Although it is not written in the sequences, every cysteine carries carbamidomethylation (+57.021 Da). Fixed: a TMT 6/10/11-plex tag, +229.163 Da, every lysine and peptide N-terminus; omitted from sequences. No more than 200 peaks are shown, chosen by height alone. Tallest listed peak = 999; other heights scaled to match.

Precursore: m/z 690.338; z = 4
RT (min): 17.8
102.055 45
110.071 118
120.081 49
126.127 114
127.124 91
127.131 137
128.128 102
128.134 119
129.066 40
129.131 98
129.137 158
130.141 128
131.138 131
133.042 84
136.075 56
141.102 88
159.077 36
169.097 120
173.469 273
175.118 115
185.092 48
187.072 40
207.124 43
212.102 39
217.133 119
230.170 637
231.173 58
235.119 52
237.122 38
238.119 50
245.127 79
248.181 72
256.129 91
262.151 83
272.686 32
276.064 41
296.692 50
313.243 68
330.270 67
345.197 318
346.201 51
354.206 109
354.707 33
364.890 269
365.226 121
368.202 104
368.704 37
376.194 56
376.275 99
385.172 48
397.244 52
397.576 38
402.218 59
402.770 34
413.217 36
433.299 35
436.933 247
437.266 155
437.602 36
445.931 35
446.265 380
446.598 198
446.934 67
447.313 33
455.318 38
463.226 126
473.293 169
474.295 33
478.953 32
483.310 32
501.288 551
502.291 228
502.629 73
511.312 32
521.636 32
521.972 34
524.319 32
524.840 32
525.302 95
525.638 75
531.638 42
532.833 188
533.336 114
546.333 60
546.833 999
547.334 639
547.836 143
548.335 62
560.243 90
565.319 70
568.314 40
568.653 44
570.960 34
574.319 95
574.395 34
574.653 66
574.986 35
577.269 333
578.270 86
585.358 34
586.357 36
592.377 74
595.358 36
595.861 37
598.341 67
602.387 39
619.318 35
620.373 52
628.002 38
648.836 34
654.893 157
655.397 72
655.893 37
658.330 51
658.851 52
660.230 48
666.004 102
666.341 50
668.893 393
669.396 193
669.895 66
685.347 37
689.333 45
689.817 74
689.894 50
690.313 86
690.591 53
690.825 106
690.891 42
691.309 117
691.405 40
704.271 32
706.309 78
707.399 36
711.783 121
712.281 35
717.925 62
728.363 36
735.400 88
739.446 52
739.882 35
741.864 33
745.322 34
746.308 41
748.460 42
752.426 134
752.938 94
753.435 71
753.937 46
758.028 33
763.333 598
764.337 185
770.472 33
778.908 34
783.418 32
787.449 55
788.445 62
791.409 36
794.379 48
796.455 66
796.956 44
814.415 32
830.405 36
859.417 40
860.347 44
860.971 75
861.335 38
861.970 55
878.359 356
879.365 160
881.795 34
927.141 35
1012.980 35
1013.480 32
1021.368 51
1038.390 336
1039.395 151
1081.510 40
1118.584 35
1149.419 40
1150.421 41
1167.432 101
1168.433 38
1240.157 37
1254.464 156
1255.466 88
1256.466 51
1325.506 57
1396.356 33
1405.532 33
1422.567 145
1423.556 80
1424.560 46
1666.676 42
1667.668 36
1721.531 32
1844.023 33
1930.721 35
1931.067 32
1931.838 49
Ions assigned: y1 at 175.118; y2 at 262.151; y3 at 376.194; y4 at 463.226; y5 at 577.269; y6 at 706.309; y7 at 763.333; y8 at 878.359; y9 at 1038.390; y10 at 1167.432; y11 at 1254.464; y12 at 1325.506; y13 at 1422.567; y13²⁺ at 711.783; y15 at 1666.676; b1 at 345.197; b2 at 402.218; b3 at 501.288; b4 at 598.341; b5 at 735.400; b5²⁺ at 368.202; b6²⁺ at 546.833; b6³⁺ at 364.890; b7²⁺ at 595.358; b7³⁺ at 397.244; b8²⁺ at 668.893; b8³⁺ at 446.265; b10²⁺ at 752.938; b11²⁺ at 796.455; b12²⁺ at 860.971; b12³⁺ at 574.319; b14³⁺ at 666.004; y2-NH3 at 245.127; y5-NH3 at 560.243; y7-H2O at 745.322; y7-NH3 at 746.308; y8-H2O at 860.347; y8-NH3 at 861.335; y9-NH3 at 1021.368; y10-H2O at 1149.419; y13-NH3 at 1405.532; b7-H2O²⁺ at 586.357; b11-H2O²⁺ at 787.449; a3 at 473.293; a5 at 707.399; internal PA-CO at 141.102; internal AS at 159.077; internal PA at 169.097; internal GE at 187.072; internal PH-CO at 207.124; internal PH at 235.119; internal PAS-H2O at 238.119; internal PAS at 256.129; internal CD at 276.064; internal PASE at 385.172; internal PFPA at 413.217; internal KP at 455.318; internal PHK at 592.377; internal KPF at 602.387; internal PASECD at 660.230; internal HKPF at 739.446; imm E at 102.055; imm H at 110.071; imm F at 120.081; imm C(cam) at 133.042; tag ion at 230.170; reporter at 126.127; reporter at 127.124; reporter at 127.131; reporter at 128.128; reporter at 128.134; reporter at 129.131; reporter at 129.137; reporter at 130.141; reporter at 131.138; tag ion M+1 at 231.173; b1 M+1 at 346.201; b6³⁺ M+1 at 365.226; b5²⁺ M+1 at 368.704; b7³⁺ M+1 at 397.576; b8³⁺ M+1 at 446.598; b8³⁺ M+2 at 446.934; a3 M+1 at 474.295; b3 M+1 at 502.291; b6²⁺ M+1 at 547.334; b6²⁺ M+2 at 547.836; b6²⁺ M+3 at 548.335; b12³⁺ M+1 at 574.653; b12³⁺ M+2 at 574.986; y5 M+1 at 578.270; b7²⁺ M+1 at 595.861; b14³⁺ M+1 at 666.341; b8²⁺ M+1 at 669.396; b8²⁺ M+2 at 669.895; y13²⁺ M+1 at 712.281; b10²⁺ M+1 at 753.435; b10²⁺ M+2 at 753.937; y7 M+1 at 764.337; b11²⁺ M+1 at 796.956; y8 M+1 at 879.365; y9 M+1 at 1039.395; y10-H2O M+1 at 1150.421; y10 M+1 at 1168.433; y11 M+1 at 1255.466; y11 M+2 at 1256.466; y15 M+1 at 1667.668
ID: N(deam)GVPHKPFPASECDGENSNSR
P(correct): 99%
Elemental formula: C110[13C]8H182N32[15N]2O40S
Matched intensity: 71%
Bond coverage: 20 of 20
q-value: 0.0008
From protein: Tubulin folding cofactor C-like protein (CTHT_0016400, G0S291)
Location: 100-120
Protein's organism: Chaetomium thermophilum
Observed mass: 2757.323 Da
Stretches of unproven order: none

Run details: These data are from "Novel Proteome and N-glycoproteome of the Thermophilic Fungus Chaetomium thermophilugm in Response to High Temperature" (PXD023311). Organism of origin: Thermochaetoides thermophila. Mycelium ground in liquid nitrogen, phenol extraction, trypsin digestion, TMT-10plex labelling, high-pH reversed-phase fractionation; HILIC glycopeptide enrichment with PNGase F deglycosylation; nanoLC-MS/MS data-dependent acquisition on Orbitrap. Experimental condition: strain: CGMCC 3.17990; material: mycelium; medium: CCM medium; time: 3 days growth; temperature: 30, 50 and 55 °C mixed in one TMT set; fraction: 4. Protein cleavage by trypsin. Fragmentation: HCD; instrument: Q Exactive Plus.